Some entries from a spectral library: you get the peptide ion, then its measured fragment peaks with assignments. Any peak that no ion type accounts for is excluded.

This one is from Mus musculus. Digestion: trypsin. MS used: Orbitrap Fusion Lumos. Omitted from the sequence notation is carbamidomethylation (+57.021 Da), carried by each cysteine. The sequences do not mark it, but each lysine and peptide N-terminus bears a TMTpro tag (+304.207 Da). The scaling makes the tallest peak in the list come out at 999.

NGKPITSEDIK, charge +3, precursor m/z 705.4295
305.216: 999 [cleaved tag]; 391.264: 85 [a1]; 419.254: 283 [b1]; 433.159: 91 [TSED internal]; 451.322: 978 [y1]
454.795: 401 [b3++]; 476.283: 118 [b2]; 559.865: 146 [b5++]; 564.408: 658 [y2]; 610.385: 133 [b6++]
643.293: 169 [PITSED internal]; 653.908: 79 [b7++]; 679.431: 379 [y3]; 718.430: 75 [b8++]; 775.942: 433 [b9++]
808.475: 172 [y4]; 832.490: 81 [b10++]; 880.588: 125 [a3]; 895.503: 303 [y5]; 908.594: 234 [b3]
996.559: 317 [y6]; 1206.691: 722 [y8]; 1550.896: 66 [b9]
Confidence: 0.99

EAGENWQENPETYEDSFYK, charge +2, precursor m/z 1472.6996
305.216: 565 [cleaved tag]; 406.265: 168 [a1]; 434.257: 999 [b1]; 451.320: 737 [y1]; 505.298: 405 [b2]
562.321: 287 [b3]; 614.384: 886 [y2]; 691.358: 810 [b4]; 761.457: 221 [y3]; 777.408: 198 [a5]
805.404: 984 [b5]; 848.481: 656 [y4]; 963.509: 685 [y5]; 991.480: 503 [b6]; 1074.549: 152 [y6-H2O]
1092.550: 355 [y6]; 1119.547: 484 [b7]; 1248.580: 382 [b8]; 1362.636: 422 [b9]; 1582.768: 209 [y10]
Confidence: 0.99

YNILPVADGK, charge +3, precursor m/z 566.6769
136.076: 123 [immonium Y]; 169.134: 353 [PV-CO internal]; 197.130: 110 [PV internal]; 305.215: 357 [cleaved tag]; 445.768: 92 [y6++]
451.320: 298 [y1]; 468.281: 192 [b1]; 508.343: 232 [y2]; 554.332: 109 [a2]; 582.323: 999 [b2]
623.375: 146 [y3]; 667.412: 270 [a3]; 694.413: 326 [y4]; 695.407: 797 [b3]; 793.480: 60 [y5]
808.495: 166 [b4]; 890.534: 162 [y6]
Confidence: 0.99

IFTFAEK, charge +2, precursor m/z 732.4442
120.081: 884 [immonium F]; 305.216: 968 [cleaved tag]; 390.307: 586 [a1]; 418.301: 999 [b1]; 451.322: 932 [y1]
565.368: 420 [b2]; 580.367: 393 [y2]; 651.406: 303 [y3]; 666.419: 316 [b3]; 798.474: 194 [y4]
813.491: 163 [b4]; 884.529: 202 [b5]; 899.520: 201 [y5]; 1013.558: 142 [b6]; 1046.600: 192 [y6]
Confidence: 0.99